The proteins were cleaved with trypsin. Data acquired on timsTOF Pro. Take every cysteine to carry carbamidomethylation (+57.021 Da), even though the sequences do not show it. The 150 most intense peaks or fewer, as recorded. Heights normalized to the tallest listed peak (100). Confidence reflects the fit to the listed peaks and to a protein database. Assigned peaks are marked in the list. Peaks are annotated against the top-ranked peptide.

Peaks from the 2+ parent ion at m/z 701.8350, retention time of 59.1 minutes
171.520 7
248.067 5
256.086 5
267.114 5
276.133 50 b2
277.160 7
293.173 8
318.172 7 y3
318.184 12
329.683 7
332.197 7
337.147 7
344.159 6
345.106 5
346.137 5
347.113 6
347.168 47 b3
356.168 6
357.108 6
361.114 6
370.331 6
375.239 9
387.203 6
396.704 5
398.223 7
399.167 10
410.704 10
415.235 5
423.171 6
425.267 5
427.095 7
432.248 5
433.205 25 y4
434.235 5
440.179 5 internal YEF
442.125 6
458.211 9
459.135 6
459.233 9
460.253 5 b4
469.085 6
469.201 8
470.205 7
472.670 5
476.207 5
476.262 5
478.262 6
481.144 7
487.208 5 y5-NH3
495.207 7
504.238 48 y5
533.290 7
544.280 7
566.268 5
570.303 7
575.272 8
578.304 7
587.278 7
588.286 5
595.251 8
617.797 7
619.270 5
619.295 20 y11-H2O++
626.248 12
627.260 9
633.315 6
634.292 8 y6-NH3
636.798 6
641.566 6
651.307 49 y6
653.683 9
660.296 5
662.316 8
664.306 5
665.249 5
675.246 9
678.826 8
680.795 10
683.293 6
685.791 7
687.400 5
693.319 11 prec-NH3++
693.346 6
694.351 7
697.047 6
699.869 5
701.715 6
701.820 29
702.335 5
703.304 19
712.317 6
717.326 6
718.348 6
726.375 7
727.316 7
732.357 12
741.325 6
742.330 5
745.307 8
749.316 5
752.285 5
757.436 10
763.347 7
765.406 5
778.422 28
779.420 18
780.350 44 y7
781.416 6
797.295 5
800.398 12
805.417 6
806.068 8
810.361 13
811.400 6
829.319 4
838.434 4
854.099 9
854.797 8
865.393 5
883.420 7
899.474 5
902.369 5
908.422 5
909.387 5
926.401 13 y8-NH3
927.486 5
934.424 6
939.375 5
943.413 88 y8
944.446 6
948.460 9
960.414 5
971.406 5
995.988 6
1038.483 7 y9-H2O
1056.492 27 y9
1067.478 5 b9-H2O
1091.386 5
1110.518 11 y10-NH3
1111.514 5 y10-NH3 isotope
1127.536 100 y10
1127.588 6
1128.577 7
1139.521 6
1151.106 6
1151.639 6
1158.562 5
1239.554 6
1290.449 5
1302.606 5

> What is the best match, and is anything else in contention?
FQALYEFADGNK [99%]

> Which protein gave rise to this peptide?
Carboxypeptidase N subunit 2 isoform X1 (LOC113039234, A0A6P6IYT9, Carassius auratus), residues 509 to 520; the same sequence is also encoded elsewhere (other genes: 3).

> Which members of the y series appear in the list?
y3, y4, y5, y6, y7, y8, y9 and y10.

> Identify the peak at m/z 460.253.
The ion b4 accounts for m/z 460.253: the first 4 residues (FQAL), charge 1+.

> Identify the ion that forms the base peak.
The peak at m/z 1127.536 comes from y10, that is, the last 10 residues (ALYEFADGNK), charge 1+.